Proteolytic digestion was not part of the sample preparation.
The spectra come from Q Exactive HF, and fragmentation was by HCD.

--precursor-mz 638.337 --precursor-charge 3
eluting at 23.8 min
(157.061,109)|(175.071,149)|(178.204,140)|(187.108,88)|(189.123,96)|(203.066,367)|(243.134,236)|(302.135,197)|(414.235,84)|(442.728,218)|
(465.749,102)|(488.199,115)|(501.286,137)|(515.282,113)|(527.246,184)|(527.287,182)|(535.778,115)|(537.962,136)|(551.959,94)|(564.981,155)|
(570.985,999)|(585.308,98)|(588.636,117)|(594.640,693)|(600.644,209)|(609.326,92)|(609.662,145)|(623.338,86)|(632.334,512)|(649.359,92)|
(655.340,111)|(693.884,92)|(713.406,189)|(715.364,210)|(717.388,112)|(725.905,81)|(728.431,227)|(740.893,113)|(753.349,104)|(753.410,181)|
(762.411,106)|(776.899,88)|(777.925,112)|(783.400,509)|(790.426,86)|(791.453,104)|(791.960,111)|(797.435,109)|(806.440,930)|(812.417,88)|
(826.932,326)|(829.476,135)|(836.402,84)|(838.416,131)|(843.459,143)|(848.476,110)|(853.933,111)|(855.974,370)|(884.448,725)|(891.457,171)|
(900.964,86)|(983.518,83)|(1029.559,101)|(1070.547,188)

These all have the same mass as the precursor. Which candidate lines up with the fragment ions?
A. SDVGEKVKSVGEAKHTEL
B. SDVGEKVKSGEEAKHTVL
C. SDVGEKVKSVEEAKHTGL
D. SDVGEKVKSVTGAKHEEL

Select D (SDVGEKVKSVTGAKHEEL).

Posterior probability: 99%
Labelled peaks: 175.071 is a2, 187.108 is SV internal, 203.066 is b2, 243.134 is y2-H2O, 302.135 is b3, 414.235 is VGEK internal, 442.728 is y8(2+), 465.749 is b9(2+), 488.199 is b5, 515.282 is b10(2+), 527.246 is y4, 535.778 is y10(2+), 537.962 is y15(3+), 570.985 is y16(3+), 585.308 is b12-H2O(2+), 609.326 is y17(3+), 609.662 is y17(3+) M+1, 632.334 is prec-H2O(3+), 649.359 is y12(2+), 655.340 is y5, 693.884 is b14(2+), 713.406 is y13(2+), 715.364 is b7, 753.410 is b15-H2O(2+), 762.411 is b15(2+), 777.925 is y14(2+), 783.400 is y7, 797.435 is y15-H2O(2+), 806.440 is y15(2+), 826.932 is b16(2+), 843.459 is b8, 855.974 is y16(2+), 884.448 is y8, 891.457 is b17(2+), 983.518 is y9, 1029.559 is b10, 1070.547 is y10